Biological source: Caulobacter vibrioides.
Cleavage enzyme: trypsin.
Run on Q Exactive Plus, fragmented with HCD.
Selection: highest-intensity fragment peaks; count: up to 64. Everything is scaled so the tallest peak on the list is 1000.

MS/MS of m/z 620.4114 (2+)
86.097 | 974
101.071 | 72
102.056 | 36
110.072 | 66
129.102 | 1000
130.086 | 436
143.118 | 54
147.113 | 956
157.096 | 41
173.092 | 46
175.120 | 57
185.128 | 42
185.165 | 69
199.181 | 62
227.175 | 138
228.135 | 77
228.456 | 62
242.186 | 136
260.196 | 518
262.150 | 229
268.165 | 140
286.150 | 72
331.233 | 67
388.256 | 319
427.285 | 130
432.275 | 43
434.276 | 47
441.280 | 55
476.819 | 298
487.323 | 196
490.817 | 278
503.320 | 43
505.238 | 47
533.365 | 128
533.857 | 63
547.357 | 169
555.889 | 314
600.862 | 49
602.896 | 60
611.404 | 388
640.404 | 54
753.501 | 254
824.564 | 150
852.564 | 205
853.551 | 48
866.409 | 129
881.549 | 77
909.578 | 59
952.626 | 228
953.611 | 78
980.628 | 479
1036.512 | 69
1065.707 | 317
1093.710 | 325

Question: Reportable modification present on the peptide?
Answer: None.

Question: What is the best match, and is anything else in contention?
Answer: ERKLLIVGALK
Match probability: 0.99

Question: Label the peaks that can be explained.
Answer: 129.102 y1-18, 86.097 imm. L/I, 147.113 y1, 260.196 y2, 980.628 b9, 130.086 y1-17, 611.404 precursor-18^2, 1093.710 b10, 388.256 y4, 1065.707 a10, 555.889 y10^2, 490.817 b9^2, 753.501 b6, 952.626 a9, 852.564 b7, 487.323 y5, 547.357 b10^2, 227.175 internal LL, 242.186 y2-18, 228.135 internal VGA, 286.150 b2, 331.233 y3, 199.181 internal LL-28, 909.578 b8, 185.128 internal AL, 157.096 internal VG, 102.056 a1

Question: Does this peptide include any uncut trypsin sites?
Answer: Count: 2. Location: after R2 and K3.